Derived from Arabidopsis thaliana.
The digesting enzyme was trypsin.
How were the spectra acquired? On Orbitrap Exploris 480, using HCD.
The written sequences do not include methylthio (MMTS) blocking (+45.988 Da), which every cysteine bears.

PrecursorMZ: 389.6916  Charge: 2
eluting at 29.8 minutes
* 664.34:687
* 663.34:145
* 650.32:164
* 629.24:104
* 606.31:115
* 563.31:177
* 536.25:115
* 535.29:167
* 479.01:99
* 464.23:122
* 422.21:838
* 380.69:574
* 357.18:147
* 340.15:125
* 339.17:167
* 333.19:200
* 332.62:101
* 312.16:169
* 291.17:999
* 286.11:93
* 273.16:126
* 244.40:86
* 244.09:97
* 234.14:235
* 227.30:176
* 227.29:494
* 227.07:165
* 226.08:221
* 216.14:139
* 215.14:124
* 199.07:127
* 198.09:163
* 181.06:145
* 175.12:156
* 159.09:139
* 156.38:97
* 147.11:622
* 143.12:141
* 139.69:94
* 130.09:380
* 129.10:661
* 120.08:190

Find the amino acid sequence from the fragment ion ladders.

The neutral mass calculated from the precursor m/z 389.6916 and charge 2+ is 777.369 Da.

y ions in order from the C-terminus, measured from water plus a proton (19.018):
y1 147.11: +128.09 = K
y2 234.14: +87.03 = S
y3 291.17: +57.03 = G
y4 422.21: +131.04 = M
y5 535.29: +113.08 = L/I
y6 650.32: +115.03 = D
Last y -> MH+ (whole peptide): 128.06 = Q

The b series is read from the N-terminus and starts from a proton (1.007):
b2 244.09: +243.08 = a gap (could be D + Q, or E + N, or G + W, in either order)
b3 357.18: +113.09 = L/I

Matched to QDIMGSK, 777.369 Da calc. The masses do not tell L from I, so that choice is not read from the ladders.

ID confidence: confident
Fragment matches: y3 = 291.17; y4 = 422.21; y1-H2O = 129.10; y1 = 147.11; prec-H2O++ = 380.69; y1-NH3 = 130.09; y2 = 234.14; b2-H2O = 226.08; b3-H2O = 339.17; y5 = 535.29; b2-NH3 = 227.07; y6 = 650.32; b3 = 357.18; y2-H2O = 216.14; y3-H2O = 273.16; b3-NH3 = 340.15; b2 = 244.09